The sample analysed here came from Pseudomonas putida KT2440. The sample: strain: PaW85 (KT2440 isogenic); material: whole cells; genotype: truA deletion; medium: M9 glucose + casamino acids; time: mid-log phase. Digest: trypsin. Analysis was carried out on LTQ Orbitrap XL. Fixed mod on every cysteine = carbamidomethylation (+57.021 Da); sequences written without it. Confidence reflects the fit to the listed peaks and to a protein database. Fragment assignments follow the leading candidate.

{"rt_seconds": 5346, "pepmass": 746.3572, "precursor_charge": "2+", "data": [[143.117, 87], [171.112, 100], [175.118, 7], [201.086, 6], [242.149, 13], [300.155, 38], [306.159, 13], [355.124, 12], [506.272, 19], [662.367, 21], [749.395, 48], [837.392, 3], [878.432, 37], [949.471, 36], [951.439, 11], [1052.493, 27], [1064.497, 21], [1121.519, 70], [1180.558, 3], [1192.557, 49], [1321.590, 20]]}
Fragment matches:
175.118,y1
306.159,y2
506.272,y4
662.367,y6
749.395,y7
878.432,y8
949.471,y9
1064.497,y10
1121.519,y11
1192.557,y12
1321.590,y13
171.112,b2
300.155,b3
143.117,a2
201.086,int. EA
Best match: AVEAGDAESGVTVMR 99%
Modifications: none
Chemical formula: C60H102N18O24S
Theoretical neutral mass: 1490.7035 Da
Error: -2.5 ppm
Matched intensity: 89%
Organism: Pseudomonas putida
Residues whose order the peaks leave open: A1-V2, G10-V11, T12-V13